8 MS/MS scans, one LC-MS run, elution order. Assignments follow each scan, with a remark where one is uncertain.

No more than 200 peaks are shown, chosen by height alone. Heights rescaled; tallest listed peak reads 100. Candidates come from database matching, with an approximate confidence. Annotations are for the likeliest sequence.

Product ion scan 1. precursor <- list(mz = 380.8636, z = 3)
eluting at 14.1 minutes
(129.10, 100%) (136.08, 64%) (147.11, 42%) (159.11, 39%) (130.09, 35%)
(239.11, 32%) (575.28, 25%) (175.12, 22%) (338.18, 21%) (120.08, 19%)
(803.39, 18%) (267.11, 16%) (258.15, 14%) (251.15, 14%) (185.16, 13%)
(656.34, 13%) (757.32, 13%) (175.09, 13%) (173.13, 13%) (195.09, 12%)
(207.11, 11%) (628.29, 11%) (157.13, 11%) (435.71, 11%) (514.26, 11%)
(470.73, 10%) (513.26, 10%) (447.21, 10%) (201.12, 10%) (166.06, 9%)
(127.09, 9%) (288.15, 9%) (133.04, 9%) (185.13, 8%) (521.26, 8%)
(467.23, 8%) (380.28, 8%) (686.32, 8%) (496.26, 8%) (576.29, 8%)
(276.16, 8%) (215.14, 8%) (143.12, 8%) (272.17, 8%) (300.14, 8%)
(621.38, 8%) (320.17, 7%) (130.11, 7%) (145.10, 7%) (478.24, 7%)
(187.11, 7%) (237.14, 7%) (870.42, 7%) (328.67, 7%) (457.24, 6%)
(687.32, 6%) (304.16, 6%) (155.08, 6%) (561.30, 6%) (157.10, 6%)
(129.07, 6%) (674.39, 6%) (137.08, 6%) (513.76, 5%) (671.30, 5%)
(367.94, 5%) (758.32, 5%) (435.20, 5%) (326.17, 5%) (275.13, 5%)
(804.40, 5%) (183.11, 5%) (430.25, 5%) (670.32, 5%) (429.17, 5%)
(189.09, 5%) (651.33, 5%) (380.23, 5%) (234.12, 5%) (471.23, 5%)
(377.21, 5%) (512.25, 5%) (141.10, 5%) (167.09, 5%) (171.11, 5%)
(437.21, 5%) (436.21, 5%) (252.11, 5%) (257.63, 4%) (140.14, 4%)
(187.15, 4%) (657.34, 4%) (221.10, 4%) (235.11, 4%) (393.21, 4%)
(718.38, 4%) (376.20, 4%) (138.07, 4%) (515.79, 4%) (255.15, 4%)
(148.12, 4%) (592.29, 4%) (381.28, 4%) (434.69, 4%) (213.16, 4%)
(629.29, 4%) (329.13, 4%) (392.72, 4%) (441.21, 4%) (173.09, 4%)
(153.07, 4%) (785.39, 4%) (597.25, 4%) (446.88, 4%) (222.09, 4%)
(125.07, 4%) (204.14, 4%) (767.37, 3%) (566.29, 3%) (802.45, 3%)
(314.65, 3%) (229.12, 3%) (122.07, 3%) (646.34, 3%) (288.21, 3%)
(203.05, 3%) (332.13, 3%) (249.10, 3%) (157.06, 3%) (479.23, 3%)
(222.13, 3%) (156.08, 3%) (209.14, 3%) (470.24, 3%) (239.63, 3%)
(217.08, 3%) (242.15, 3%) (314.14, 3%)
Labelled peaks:
129.10,y1-H2O
147.11,y1
130.09,y1-NH3
575.28,y4
338.18,b3
803.39,y6
258.15,y2-H2O
173.13,a2
470.73,y7++
201.12,b2
288.15,y4++
521.26,y8++
467.23,THVE internal
686.32,y5-H2O
576.29,y4 M+1
276.16,y2
320.17,b3-H2O
130.11,y1-H2O M+1
478.24,y3
687.32,y5-H2O M+1
804.40,y6 M+1
183.11,b2-H2O
429.17,EPW[+15.9949] internal
471.23,y7++ M+1
512.25,y8-H2O++
148.12,y1 M+1
785.39,y6-H2O
566.29,b5
Candidates:
  VTHVEPW[+15.9949]EK, probability 70%
  anything else, probability 30%
Neutral mass: 1139.569 Da

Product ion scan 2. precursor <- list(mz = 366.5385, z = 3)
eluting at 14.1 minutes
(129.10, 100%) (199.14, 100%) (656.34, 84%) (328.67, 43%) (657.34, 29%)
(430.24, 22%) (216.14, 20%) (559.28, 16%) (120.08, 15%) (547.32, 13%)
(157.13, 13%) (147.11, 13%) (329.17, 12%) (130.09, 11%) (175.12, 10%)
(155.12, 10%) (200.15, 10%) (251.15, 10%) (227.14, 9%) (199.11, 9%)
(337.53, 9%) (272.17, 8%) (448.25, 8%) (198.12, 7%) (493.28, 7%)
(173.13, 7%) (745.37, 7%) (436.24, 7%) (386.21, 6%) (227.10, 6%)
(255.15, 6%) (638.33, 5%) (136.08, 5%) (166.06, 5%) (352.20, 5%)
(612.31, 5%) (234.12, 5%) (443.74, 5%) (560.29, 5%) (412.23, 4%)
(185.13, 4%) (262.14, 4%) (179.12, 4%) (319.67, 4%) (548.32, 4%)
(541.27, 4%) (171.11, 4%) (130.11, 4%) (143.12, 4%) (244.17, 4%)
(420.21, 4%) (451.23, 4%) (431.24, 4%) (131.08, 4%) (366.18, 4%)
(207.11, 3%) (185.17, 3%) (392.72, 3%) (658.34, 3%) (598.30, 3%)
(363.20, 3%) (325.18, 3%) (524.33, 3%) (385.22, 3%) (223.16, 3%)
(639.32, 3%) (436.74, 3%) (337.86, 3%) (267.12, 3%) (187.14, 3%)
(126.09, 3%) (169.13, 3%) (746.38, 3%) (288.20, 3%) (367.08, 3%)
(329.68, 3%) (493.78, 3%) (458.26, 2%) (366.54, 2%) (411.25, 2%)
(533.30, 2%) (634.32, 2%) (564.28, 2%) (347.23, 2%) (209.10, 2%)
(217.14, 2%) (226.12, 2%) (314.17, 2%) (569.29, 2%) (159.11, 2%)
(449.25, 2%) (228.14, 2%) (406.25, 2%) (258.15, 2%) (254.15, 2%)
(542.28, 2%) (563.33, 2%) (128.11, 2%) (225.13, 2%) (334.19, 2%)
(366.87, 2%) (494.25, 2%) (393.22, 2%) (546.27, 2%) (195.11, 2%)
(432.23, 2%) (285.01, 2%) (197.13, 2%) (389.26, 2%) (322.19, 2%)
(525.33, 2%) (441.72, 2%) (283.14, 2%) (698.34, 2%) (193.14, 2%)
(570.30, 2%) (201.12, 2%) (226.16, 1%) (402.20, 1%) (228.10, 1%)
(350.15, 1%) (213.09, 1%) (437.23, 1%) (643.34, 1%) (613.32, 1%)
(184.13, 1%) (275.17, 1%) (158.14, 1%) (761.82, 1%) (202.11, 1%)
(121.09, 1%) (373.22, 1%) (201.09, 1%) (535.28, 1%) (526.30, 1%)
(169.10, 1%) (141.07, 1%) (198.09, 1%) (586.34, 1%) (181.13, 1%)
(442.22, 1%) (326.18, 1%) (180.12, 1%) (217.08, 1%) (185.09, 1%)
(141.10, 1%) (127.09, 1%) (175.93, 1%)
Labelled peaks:
199.14,a2
656.34,y6
328.67,y6++
657.34,y6 M+1
430.24,y4
216.14,SK internal
559.28,y5
329.17,y6++ M+1
175.12,y1
200.15,a2 M+1
227.14,b2
272.17,y2
198.12,SK-H2O internal
173.13,IS-CO internal
436.24,y8++
227.10,PE internal
255.15,y2-NH3
638.33,y6-H2O
560.29,y5 M+1
412.23,y4-H2O
319.67,y6-H2O++
541.27,y5-H2O
431.24,y4 M+1
207.11,y4-NH3++
392.72,y7++
658.34,y6 M+2
363.20,b7++
436.74,y8++ M+1
329.68,y6++ M+2
366.54,parent+++
217.14,SK internal M+1
314.17,b3
542.28,y5-H2O M+1
366.87,parent+++ M+1
393.22,y7++ M+1
201.12,IS internal
226.16,KP internal
373.22,y3
326.18,b6-NH3++
Candidates:
  [+26.0157]-SISKPEGTPR, probability 85%
  anything else, probability 15%
Neutral mass: 1096.594 Da
Order not shown by the fragments: S1-I2

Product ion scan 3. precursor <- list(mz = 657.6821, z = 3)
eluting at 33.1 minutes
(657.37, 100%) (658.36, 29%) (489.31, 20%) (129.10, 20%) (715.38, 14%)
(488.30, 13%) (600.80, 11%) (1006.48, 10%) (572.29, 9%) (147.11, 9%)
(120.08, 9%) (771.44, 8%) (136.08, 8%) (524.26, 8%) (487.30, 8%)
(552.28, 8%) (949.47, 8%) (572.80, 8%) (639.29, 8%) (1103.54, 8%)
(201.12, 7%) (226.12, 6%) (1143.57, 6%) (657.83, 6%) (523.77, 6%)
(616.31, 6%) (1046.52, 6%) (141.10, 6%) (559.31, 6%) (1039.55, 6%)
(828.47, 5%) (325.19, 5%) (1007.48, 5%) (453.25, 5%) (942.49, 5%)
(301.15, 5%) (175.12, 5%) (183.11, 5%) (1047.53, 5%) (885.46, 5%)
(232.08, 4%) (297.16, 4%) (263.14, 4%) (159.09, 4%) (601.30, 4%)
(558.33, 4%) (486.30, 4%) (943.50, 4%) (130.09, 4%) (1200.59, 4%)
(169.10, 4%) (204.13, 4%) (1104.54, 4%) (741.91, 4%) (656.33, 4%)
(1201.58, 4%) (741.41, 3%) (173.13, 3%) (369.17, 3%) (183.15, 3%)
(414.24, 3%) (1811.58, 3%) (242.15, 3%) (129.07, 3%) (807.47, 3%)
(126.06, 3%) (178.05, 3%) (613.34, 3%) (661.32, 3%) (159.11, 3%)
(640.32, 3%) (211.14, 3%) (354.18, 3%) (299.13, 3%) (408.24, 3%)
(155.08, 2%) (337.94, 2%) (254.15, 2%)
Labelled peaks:
129.10,y1-H2O
715.38,b6
572.29,y10++
147.11,y1
136.08,imm Y
949.47,y8
572.80,y10++ M+1
226.12,b2
1143.57,y10
523.77,y9++
616.31,b5
1046.52,y9
828.47,b7
325.19,PQV internal
453.25,b4
130.09,y1-NH3
129.07,b1
354.18,b3
Candidates:
  [+57.0215]-APQVYVLPPPAEEM[+15.9949]TKK, probability 65%
  [+57.0215]-APQVYVLPPP[+15.9949]AEEMTKK, probability 15%
  anything else, probability 20%
Neutral mass: 1970.024 Da

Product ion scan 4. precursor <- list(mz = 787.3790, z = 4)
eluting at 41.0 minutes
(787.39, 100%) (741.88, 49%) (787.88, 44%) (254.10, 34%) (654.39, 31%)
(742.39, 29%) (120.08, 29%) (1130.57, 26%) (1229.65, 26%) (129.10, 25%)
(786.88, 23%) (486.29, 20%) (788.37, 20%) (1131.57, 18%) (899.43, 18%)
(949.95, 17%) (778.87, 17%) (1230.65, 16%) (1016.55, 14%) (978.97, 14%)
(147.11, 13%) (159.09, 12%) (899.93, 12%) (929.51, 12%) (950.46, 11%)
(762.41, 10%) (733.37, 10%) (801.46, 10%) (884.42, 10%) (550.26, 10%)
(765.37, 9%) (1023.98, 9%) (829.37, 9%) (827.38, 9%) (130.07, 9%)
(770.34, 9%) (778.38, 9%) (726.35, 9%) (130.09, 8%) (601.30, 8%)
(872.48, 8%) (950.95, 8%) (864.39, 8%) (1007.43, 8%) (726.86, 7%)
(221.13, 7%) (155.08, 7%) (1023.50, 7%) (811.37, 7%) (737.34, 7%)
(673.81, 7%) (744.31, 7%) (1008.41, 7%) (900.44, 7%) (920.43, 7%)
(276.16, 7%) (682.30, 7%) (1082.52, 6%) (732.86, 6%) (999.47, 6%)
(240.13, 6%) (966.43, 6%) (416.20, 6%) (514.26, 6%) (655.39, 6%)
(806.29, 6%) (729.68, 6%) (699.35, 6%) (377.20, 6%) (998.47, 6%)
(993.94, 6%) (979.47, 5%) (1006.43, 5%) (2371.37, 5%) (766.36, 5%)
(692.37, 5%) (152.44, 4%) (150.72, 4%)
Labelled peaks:
120.08,imm F
129.10,y1-H2O
899.43,y15++
949.95,y16++
147.11,y1
159.09,imm W
899.93,y15++ M+1
884.42,y7-H2O
765.37,y6
130.07,y2-NH3++
726.35,y12++
130.09,y1-NH3
601.30,y10++
1023.50,y17++
900.44,y15++ M+2
276.16,y2
999.47,y8-NH3 M+1
240.13,b2-H2O
514.26,y4
377.20,y3
998.47,y8-NH3
Candidates:
  KEKWQQGN[+0.9840]TFTC[+57.0215]SVLHEGLHNHHTEK, probability 45%
  KEKWQQ[+0.9840]GNTFTC[+57.0215]SVLHEGLHNHHTEK, probability 15%
  KEKWQ[+0.9840]QGNTFTC[+57.0215]SVLHEGLHNHHTEK, probability 15%
  KEKWQQGNTFTC[+57.0215]SVLHEGLHNHHTEK picked at isotope +1, probability 10%
Neutral mass: 3145.487 Da

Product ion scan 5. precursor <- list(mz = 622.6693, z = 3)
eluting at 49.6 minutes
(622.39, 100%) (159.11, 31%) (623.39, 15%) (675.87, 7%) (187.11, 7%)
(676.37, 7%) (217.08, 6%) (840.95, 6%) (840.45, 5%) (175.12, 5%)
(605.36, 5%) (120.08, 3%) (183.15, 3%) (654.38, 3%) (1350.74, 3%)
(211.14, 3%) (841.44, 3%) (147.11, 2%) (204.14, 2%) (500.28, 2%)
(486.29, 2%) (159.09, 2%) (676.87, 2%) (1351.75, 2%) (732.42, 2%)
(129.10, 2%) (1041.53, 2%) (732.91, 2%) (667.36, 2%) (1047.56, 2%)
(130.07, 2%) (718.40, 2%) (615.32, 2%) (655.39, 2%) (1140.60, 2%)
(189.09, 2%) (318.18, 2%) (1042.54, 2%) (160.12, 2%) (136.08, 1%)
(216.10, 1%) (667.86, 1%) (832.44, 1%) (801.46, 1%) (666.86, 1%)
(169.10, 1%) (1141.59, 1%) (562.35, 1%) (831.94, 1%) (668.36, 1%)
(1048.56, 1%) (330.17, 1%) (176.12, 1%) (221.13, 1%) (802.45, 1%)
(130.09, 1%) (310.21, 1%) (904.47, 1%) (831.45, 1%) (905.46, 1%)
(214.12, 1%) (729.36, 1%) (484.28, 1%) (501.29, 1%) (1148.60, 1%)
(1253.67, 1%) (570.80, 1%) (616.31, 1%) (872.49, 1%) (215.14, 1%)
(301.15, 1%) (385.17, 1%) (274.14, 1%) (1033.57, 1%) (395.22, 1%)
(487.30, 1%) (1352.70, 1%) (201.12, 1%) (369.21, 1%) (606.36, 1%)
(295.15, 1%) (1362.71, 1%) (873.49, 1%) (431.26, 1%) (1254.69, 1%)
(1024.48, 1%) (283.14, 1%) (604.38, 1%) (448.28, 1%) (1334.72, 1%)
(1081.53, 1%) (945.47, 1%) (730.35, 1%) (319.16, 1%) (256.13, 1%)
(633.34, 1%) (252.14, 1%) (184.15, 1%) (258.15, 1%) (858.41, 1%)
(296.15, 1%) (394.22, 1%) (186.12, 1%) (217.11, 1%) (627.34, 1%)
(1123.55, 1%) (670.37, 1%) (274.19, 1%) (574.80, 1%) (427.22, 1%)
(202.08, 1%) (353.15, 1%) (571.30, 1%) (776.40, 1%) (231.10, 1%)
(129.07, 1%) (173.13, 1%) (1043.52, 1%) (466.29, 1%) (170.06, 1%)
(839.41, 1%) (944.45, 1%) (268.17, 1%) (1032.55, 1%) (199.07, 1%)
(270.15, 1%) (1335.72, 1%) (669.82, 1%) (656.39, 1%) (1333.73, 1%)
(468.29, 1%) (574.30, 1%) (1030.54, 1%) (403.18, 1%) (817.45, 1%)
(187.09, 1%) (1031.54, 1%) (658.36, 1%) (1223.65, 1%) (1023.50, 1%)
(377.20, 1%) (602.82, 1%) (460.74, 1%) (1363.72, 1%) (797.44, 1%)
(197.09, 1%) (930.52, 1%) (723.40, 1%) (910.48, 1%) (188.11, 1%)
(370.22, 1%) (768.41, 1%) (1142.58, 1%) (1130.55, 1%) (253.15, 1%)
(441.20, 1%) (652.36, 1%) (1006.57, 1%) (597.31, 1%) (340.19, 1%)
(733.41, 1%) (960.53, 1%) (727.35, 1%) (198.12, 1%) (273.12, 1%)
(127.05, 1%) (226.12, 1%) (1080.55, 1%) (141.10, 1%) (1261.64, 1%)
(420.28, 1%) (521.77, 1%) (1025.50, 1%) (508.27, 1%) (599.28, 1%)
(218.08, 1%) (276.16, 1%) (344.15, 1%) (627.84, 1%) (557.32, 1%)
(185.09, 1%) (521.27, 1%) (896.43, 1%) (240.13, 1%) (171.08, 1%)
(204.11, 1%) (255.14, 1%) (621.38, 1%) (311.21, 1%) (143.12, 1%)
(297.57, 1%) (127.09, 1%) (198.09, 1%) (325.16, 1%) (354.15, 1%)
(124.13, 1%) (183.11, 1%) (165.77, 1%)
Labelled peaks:
159.11,a2
675.87,y11++
187.11,b2
676.37,y11++ M+1
217.08,SE internal
840.95,y14++ M+1
840.45,y14++
183.15,LP-CO internal
1350.74,y11
211.14,LP internal
841.44,y14++ M+2
147.11,y1
204.14,y2
159.09,imm W
676.87,y11++ M+2
1351.75,y11 M+1
732.42,y12++
129.10,y1-H2O
1041.53,y8
667.36,y11-NH3++
718.40,PIVHRD internal
1140.60,y9
189.09,SE-CO internal
318.18,y3
1042.54,y8 M+1
160.12,a2 M+1
832.44,b14++ M+1
666.86,y11-H2O++
169.10,b2-H2O
1141.59,y9 M+1
831.94,b14++
330.17,SEL internal
130.09,y1-NH3
310.21,PIV internal
904.47,y7
831.45,y14-H2O++
1253.67,y10
570.80,y9++
616.31,y5-NH3
301.15,y3-NH3
385.17,b4-H2O
274.14,b3
431.26,y4
730.35,y6-H2O
256.13,b3-H2O
633.34,y5
184.15,LP-CO internal M+1
186.12,y2-H2O
627.34,y10++
427.22,SELP internal
571.30,y9++ M+1
199.07,SE-H2O internal
403.18,b4
1023.50,y8-H2O
723.40,y12-H2O++
188.11,b2 M+1
1142.58,y9 M+2
521.77,y8++ M+1
508.27,VHRD internal
218.08,SE internal M+1
521.27,y8++
Candidates:
  SVSELPIVHRDW[+15.9949]LNGK, probability 90%
Neutral mass: 1864.986 Da
Order not shown by the fragments: S1-V2, R10-D11

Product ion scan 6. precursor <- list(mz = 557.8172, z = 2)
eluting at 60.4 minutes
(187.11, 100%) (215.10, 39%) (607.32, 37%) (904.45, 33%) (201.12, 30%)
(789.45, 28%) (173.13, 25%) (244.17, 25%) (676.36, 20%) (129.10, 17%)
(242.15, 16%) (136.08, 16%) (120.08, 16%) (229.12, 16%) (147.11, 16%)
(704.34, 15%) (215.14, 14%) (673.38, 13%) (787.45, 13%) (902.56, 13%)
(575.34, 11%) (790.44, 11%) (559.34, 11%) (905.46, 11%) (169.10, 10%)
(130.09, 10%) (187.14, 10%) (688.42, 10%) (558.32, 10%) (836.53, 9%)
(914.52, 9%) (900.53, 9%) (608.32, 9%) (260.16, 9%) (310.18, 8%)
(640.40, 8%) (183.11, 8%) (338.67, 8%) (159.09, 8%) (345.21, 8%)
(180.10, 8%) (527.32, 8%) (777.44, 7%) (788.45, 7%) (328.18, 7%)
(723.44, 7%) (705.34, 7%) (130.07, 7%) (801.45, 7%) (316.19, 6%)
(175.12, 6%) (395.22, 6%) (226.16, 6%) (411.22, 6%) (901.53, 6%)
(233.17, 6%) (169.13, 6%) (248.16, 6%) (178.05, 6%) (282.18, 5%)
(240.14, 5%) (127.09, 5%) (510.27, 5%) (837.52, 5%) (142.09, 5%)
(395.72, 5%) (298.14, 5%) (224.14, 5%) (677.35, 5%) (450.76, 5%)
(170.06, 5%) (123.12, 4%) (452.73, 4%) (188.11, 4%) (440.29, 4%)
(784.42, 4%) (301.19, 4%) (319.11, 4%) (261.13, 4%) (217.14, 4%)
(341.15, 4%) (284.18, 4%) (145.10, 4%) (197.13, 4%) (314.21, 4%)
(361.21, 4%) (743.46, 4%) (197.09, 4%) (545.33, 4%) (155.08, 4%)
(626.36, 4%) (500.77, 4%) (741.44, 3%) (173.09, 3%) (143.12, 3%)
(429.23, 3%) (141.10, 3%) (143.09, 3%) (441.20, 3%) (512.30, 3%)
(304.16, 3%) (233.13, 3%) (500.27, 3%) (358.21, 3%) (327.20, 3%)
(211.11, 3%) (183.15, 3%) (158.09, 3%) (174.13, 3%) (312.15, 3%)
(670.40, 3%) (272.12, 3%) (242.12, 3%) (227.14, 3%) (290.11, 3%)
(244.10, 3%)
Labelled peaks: nothing assigned
Candidates: unknown
Neutral mass: 1113.620 Da

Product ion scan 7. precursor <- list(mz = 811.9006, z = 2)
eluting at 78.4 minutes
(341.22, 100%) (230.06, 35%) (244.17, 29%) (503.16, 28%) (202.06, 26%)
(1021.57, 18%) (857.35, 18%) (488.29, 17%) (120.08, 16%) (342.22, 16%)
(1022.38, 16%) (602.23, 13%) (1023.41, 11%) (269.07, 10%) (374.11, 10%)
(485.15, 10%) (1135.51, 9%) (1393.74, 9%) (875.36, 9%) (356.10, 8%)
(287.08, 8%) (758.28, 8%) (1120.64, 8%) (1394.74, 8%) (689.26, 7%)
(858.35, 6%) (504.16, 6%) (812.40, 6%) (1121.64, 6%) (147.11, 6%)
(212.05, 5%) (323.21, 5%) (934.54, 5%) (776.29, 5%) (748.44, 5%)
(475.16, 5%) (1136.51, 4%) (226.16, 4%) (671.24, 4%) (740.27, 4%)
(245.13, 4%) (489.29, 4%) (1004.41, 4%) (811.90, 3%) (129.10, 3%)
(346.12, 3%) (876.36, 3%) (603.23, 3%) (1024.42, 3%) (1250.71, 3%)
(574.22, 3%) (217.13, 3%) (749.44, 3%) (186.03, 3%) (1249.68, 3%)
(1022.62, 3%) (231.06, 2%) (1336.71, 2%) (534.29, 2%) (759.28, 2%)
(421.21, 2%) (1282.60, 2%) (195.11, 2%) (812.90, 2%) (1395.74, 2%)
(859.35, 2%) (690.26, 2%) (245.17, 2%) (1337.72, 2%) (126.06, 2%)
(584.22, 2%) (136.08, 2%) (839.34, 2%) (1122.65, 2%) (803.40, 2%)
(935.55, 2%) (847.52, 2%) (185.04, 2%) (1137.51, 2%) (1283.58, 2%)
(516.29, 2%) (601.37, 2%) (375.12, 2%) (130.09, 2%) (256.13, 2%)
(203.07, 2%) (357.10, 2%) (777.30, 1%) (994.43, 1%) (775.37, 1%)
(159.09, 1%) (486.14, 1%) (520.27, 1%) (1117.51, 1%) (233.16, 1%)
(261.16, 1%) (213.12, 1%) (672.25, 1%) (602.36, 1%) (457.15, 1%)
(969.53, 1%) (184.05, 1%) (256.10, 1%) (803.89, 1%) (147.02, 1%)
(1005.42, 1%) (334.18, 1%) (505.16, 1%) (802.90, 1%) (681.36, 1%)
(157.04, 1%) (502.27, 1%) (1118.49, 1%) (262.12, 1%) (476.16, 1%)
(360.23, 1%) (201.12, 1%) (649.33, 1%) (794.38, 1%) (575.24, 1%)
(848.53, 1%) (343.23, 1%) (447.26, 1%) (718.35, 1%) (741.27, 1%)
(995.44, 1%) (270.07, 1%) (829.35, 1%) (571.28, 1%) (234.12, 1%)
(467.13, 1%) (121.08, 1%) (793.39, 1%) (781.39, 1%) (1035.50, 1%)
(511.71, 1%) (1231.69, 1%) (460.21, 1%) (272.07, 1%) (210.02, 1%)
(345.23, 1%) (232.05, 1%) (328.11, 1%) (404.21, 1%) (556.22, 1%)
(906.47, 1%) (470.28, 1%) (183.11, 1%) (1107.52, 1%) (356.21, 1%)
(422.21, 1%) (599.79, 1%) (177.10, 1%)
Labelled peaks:
341.22,y3
244.17,y2
488.29,y4
120.08,imm F
342.22,y3 M+1
1135.51,b10
812.40,parent++ M+1
147.11,y1
323.21,y3-H2O
1136.51,b10 M+1
226.16,y2-H2O
489.29,y4 M+1
811.90,parent++
129.10,y1-H2O
812.90,parent++ M+2
245.17,y2 M+1
803.40,parent-H2O++ M+1
1137.51,b10 M+2
130.09,y1-NH3
159.09,imm W
1117.51,b10-H2O
802.90,parent-H2O++
1118.49,b10-NH3
343.23,y3 M+2
121.08,imm F M+1
470.28,y4-H2O
1107.52,a10
Candidates:
  VSADQM[+15.9949]TLSWFPPK, probability 60%
  anything else, probability 40%
Neutral mass: 1621.787 Da

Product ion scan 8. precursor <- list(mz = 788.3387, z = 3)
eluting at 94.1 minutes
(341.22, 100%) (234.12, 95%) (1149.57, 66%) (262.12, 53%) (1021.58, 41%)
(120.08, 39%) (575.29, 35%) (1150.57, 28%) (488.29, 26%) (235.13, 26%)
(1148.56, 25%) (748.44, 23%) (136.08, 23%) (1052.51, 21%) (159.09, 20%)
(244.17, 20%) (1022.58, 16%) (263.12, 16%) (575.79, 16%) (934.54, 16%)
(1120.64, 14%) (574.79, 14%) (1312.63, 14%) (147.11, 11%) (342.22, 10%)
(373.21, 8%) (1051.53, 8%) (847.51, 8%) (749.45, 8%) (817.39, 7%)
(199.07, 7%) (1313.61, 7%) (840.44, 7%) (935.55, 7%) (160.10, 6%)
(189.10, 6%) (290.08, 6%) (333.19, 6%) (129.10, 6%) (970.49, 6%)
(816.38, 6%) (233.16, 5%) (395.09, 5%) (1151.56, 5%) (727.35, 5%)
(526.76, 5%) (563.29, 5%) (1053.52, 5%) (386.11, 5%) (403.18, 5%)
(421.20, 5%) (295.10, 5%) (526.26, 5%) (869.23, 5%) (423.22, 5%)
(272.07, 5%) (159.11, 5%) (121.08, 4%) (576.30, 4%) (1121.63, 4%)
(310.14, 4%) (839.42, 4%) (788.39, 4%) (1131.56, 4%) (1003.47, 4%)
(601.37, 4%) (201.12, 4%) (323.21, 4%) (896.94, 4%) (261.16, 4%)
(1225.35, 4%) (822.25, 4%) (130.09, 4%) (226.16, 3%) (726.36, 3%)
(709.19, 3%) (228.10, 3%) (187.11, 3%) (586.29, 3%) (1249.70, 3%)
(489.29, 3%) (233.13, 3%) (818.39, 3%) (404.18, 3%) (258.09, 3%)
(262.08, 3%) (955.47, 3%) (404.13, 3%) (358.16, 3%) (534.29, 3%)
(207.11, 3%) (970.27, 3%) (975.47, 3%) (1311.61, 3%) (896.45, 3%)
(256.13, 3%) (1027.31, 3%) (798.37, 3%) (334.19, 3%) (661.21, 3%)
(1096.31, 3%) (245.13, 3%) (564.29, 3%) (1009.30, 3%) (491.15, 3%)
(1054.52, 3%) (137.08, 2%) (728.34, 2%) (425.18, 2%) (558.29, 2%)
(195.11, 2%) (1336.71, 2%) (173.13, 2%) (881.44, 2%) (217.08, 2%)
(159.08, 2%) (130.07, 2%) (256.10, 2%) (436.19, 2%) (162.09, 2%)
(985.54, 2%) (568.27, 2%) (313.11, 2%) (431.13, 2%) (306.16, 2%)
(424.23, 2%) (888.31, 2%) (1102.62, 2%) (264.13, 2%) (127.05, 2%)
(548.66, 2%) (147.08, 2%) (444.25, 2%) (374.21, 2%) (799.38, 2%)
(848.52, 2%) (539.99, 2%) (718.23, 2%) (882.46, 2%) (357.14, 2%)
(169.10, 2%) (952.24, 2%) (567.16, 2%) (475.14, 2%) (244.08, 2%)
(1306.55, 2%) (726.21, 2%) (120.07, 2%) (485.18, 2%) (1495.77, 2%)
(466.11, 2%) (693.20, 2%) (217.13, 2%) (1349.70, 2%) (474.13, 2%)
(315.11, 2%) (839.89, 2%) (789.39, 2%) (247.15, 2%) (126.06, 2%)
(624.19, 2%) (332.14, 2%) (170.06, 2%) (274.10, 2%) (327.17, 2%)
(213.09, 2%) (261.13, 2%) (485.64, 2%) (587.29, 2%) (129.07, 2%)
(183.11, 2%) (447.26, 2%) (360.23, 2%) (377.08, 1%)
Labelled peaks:
341.22,y3
1021.58,y9
120.08,imm F
488.29,y4
748.44,y6
244.17,y2
1022.58,y9 M+1
934.54,y8
1120.64,y10
147.11,y1
342.22,y3 M+1
373.21,VSSV internal
847.51,y7
749.45,y6 M+1
935.55,y8 M+1
290.08,b2
129.10,y1-H2O
386.11,b3-H2O
403.18,SEVS internal
869.23,b7
272.07,b2-H2O
121.08,imm F M+1
601.37,y5
323.21,y3-H2O
1225.35,b11-H2O
130.09,y1-NH3
226.16,y2-H2O
1249.70,y11
489.29,y4 M+1
262.08,a2
404.13,b3
970.27,b8
1027.31,b9
661.21,b5
1096.31,b10-H2O
1009.30,b9-H2O
1336.71,y12
1102.62,y10-H2O
374.21,VSSV internal M+1
848.52,y7 M+1
718.23,b6
567.16,PC[+57.0215]GC[+47.9847]T internal
466.11,PC[+57.0215]GC[+47.9847] internal
315.11,PC[+57.0215]G internal
274.10,GSE internal
360.23,VFI internal
Candidates:
  EC[+57.0215]NPC[+57.0215]GC[+47.9847]TGSEVSSVFIFPPK, probability 85%
  anything else, probability 15%
Neutral mass: 2361.994 Da
Order not shown by the fragments: E1-C2, P4-C5

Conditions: Sample source (organism): Homo sapiens. Experimental condition: strain: HEK293T; material: cell lysate; genotype: empty vector; extract: anti-Flag immunoprecipitation. Proteolytic enzyme: trypsin. Measured on LTQ Orbitrap (HCD).